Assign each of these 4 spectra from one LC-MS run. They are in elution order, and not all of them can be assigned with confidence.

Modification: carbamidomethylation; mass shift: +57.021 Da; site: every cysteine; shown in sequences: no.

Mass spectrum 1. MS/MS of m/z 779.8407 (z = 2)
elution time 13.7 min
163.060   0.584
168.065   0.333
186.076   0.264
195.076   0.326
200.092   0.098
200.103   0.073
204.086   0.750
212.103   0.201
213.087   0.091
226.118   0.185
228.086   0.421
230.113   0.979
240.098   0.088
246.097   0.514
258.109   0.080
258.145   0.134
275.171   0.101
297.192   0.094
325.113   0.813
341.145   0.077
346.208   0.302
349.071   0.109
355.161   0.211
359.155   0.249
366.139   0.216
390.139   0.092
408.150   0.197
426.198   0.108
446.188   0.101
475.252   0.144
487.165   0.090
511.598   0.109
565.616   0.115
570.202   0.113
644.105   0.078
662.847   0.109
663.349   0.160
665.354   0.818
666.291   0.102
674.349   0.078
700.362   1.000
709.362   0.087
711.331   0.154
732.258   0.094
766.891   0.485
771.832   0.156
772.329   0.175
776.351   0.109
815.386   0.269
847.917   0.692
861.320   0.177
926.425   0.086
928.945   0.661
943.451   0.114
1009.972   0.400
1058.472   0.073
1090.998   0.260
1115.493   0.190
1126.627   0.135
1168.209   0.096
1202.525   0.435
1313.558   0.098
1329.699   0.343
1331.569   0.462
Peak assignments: no ion series assigned
Sequences that fit: no peptide assigned

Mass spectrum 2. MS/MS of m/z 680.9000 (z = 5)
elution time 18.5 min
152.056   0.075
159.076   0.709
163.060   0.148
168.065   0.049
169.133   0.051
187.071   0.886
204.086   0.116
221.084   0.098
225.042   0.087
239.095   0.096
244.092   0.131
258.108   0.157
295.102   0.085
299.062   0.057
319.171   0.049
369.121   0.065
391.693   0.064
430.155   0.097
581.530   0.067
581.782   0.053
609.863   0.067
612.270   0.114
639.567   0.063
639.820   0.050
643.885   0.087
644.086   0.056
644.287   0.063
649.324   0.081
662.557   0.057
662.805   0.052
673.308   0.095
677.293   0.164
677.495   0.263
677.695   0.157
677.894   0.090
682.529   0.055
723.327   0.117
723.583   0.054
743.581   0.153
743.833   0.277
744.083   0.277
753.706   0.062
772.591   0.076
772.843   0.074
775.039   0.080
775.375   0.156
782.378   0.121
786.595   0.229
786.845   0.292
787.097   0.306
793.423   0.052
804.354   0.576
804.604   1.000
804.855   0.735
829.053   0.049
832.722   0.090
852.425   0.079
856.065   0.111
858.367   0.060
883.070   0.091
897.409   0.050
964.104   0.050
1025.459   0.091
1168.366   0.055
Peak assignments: no ion series assigned
Sequences that fit: no reliable match

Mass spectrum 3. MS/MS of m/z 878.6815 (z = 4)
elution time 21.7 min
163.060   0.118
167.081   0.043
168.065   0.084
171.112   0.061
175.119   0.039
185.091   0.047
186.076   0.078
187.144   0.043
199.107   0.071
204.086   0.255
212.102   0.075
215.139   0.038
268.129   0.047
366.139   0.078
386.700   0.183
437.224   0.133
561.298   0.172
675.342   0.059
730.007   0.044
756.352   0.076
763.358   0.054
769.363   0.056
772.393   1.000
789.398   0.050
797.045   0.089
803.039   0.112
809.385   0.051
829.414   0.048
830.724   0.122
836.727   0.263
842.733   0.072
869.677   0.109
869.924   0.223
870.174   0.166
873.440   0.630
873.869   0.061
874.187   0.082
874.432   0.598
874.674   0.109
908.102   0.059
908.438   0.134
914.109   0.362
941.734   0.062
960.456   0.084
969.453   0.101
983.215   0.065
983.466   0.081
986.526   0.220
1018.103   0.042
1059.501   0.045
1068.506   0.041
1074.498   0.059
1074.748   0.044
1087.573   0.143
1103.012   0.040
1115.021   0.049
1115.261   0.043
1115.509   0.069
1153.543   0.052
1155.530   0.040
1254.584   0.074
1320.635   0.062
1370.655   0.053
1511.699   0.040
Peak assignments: 171.112 (a2); 175.119 (y1); 187.144 (int(TI-CO)); 199.107 (b2); 212.102 (int(PN)); 215.139 (int(TI)); 386.700 (y7²⁺); 437.224 (y8²⁺); 561.298 (y5); 675.342 (y6); 756.352 (b14²⁺); 772.393 (y7); 829.414 (y16-H2O²⁺); 842.733 (b24³⁺); 873.440 (y8); 914.109 (b26³⁺); 960.456 (b18-H2O²⁺); 969.453 (b18²⁺); 986.526 (y9); 1059.501 (b20-H2O²⁺); 1068.506 (b20²⁺); 1087.573 (y10); 1103.012 (b21-H2O²⁺); 1153.543 (b22-H2O²⁺); 1254.584 (b24-H2O²⁺); 1370.655 (b26²⁺); 1511.699 (b14)
Sequences that fit:
#1 TPTSLHSHTSSTHHPEVTPTSTTTITPNPTSTR (90%)
Mods: none | Chemical formula: C147H235N45O55

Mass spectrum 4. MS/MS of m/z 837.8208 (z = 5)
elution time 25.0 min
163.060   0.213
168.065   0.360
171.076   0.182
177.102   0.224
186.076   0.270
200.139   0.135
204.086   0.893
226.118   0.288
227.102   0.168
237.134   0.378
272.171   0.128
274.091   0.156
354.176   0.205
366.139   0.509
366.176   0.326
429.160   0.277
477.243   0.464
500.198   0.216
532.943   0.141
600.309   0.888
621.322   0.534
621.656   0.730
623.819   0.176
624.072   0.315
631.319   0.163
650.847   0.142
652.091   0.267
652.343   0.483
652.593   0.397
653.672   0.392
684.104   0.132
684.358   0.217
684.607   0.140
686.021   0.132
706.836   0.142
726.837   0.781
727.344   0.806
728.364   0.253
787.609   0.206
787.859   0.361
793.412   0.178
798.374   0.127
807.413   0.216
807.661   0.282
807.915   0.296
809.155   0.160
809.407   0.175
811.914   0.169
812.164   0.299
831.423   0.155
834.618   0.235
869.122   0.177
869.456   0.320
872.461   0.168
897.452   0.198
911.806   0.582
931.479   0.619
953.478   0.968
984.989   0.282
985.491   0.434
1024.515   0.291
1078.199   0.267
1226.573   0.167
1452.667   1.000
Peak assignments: 226.118 (int(PQ)); 227.102 (int(EP)); 237.134 (b2); 272.171 (y2); 354.176 (int(PQQ)); 366.176 (b3); 429.160 (int(PESD)); 477.243 (y9²⁺); 500.198 (int(PESDA)); 532.943 (b15³⁺); 600.309 (y6); 621.322 (b18³⁺); 621.656 (b18³⁺ 13C); 631.319 (int(PPPPQN)); 653.672 (b19³⁺); 686.021 (b20³⁺); 726.837 (y14²⁺); 727.344 (y14²⁺ 13C); 728.364 (y7); 793.412 (b23³⁺); 831.423 (b24³⁺); 869.122 (b25³⁺); 869.456 (b25³⁺ 13C); 911.806 (b26³⁺); 931.479 (b18²⁺); 953.478 (y9); 1024.515 (y10); 1078.199 (b31³⁺); 1226.573 (y12); 1452.667 (y14)
Sequences that fit:
#1 VHEPPREDAAPTKPAPPAPPPPQNLQPESDAPQQPGSSPR (90%)
Mods: none | Chemical formula: C182H282N54O60

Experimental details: Proteolysis: trypsin. Fragmentation by HCD.